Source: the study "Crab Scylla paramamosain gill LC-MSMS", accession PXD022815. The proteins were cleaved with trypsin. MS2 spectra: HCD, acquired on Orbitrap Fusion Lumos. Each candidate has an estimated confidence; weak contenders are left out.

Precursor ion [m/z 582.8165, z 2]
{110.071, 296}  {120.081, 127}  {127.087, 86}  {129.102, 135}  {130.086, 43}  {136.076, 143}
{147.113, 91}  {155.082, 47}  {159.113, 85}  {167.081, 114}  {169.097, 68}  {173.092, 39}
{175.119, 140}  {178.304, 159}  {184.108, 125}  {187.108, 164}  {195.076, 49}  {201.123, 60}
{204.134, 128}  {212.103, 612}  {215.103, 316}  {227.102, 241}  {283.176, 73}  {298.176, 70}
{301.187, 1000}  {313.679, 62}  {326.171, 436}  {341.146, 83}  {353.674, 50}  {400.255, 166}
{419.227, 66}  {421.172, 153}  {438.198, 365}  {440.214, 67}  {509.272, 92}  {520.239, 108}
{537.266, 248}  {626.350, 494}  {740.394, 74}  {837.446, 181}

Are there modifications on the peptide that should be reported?
No reportable modification.

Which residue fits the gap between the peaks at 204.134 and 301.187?
Between the peaks lies a gap of 97.053, matching proline (P), for which the residue mass is 97.053.

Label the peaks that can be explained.
147.113 is y_1+ +K; 204.134 is y_2+ +G; 301.187 is y_3+ +P; 400.255 is y_4+ +V; 626.350 is y_6+ +PE; 313.679 is y_6++; 740.394 is y_7+ +N; 837.446 is y_8+ +P; 419.227 is y_8++; 215.103 is b_2+ +VD; 129.102 is y_1-H2O+; 130.086 is y_1-NH3+; 283.176 is y_3-H2O+; 187.108 is a_2+; 326.171 is internal-DIP; 341.146 is internal-NPE; 438.198 is internal-PNPE; 440.214 is internal-DIPN; 537.266 is internal-PNPEV

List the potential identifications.
VDIPNPEVPGK (very strong, 99%)

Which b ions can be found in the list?
b2.

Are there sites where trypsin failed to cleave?
None present.

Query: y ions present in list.
y1, y2, y3, y4, y6, y7 and y8.